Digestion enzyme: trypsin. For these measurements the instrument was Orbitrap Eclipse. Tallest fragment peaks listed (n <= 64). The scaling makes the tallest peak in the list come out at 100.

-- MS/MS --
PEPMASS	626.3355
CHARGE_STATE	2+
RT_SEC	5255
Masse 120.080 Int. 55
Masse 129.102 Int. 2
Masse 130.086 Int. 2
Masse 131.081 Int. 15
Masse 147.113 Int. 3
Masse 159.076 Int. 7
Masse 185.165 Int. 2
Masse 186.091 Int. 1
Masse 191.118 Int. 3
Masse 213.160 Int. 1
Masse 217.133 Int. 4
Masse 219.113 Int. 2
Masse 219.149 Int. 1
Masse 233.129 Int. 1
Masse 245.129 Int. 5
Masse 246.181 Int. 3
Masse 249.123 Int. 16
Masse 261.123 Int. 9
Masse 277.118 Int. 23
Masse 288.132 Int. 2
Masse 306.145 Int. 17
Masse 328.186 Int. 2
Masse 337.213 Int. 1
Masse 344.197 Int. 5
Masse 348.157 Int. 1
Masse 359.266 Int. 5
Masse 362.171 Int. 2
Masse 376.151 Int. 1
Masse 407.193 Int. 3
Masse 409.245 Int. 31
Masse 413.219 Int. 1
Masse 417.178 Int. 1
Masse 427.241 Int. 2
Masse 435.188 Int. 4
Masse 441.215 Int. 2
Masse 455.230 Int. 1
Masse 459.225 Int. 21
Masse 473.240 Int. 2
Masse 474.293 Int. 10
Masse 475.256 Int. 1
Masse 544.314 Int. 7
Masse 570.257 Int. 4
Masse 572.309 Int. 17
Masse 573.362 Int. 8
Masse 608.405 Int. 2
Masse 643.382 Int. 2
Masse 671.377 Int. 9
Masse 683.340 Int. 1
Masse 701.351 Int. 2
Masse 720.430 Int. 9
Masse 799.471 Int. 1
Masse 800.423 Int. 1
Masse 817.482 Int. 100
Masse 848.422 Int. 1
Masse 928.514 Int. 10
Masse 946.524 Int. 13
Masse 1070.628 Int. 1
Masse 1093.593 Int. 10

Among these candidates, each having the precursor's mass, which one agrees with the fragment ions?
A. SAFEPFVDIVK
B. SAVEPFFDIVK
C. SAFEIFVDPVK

A, that is, SAFEPFVDIVK.

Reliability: almost certain, 99%
Fragment assignments: 147.113 y1 | 246.181 y2 | 359.266 y3 | 474.293 y4 | 573.362 y5 | 720.430 y6 | 817.482 y7 | 409.245 y7²⁺ | 946.524 y8 | 1093.593 y9 | 159.076 b2 | 306.145 b3 | 435.188 b4 | 129.102 y1-H2O | 130.086 y1-NH3 | 799.471 y7-H2O | 928.514 y8-H2O | 288.132 b3-H2O | 417.178 b4-H2O | 131.081 a2 | 407.193 a4 | 185.165 IV-CO internal | 191.118 AF-CO internal | 213.160 IV internal | 217.133 PF-CO internal | 219.113 AF internal | 245.129 PF internal | 249.123 FE-CO internal | 277.118 FE internal | 328.186 VDI internal | 344.197 PFV internal | 348.157 AFE internal | 362.171 FVD internal | 459.225 PFVD internal | 473.240 EPFV internal | 475.256 FVDI internal | 572.309 PFVDI internal | 671.377 PFVDIV internal | 120.080 imm F